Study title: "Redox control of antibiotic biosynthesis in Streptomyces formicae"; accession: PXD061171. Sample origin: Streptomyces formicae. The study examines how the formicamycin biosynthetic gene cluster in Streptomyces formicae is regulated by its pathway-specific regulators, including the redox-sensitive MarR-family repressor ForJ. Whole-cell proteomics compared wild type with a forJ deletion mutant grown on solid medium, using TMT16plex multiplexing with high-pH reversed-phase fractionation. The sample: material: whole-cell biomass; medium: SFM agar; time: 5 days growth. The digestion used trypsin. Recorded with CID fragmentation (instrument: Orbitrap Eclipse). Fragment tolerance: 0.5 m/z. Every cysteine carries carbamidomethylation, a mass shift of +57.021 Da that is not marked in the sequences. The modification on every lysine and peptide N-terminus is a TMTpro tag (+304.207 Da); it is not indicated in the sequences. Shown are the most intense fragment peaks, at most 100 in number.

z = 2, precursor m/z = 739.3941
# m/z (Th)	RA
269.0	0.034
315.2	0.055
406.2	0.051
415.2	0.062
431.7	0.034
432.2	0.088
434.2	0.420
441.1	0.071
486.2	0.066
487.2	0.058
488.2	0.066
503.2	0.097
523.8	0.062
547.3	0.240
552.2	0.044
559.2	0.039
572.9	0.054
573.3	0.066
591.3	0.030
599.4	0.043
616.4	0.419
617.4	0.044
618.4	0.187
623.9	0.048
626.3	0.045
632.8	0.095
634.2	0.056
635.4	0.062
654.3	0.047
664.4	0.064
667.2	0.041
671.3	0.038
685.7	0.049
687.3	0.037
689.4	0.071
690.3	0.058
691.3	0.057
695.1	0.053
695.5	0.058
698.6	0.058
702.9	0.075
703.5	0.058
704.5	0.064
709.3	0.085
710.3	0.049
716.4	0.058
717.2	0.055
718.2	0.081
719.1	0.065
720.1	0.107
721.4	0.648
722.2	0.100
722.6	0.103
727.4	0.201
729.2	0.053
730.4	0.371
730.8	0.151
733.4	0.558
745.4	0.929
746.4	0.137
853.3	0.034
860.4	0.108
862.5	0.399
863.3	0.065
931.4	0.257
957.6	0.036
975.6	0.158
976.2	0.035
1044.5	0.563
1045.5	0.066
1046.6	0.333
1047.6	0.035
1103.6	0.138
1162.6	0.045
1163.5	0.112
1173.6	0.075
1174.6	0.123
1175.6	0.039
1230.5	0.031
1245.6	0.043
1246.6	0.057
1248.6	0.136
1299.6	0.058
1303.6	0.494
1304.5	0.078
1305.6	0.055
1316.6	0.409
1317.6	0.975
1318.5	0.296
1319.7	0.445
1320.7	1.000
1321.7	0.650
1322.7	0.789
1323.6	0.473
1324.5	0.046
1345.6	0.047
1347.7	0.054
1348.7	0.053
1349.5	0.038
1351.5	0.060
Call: ELADELAGAER
Match probability: 0.99
Other candidates: n/a
Modified residues: only the fixed ones | Theoretical neutral mass: 1476.7745 Da | Mass error: -0.6 ppm | Explained intensity: 42% | Bonds covered: 10 of 10 | Protein match: Carbamoyl phosphate synthase large chain (carB, A0A291Q485) | Protein positions: 473-483 | Precursor neutral mass: 1476.774 Da | Order not fixed by the main ion series: none
Matched peaks: 406.2: a1; 415.2: y4-NH3; 432.2: y4; 434.2: b1; 486.2: y5-NH3; 503.2: y5; 547.3: b2; 599.4: y6-NH3; 616.4: y6; 617.4: y6 isotope; 618.4: b3; 727.4: y7-H2O; 730.4: parent-H2O++; 733.4: b4; 745.4: y7; 746.4: y7 isotope; 860.4: y8; 862.5: b5; 863.3: b5 isotope; 931.4: y9; 957.6: b6-H2O; 975.6: b6; 1044.5: y10; 1045.5: y10 isotope; 1046.6: b7; 1047.6: b7 isotope; 1103.6: b8; 1174.6: b9; 1175.6: b9 isotope; 1303.6: b10; 1304.5: b10 isotope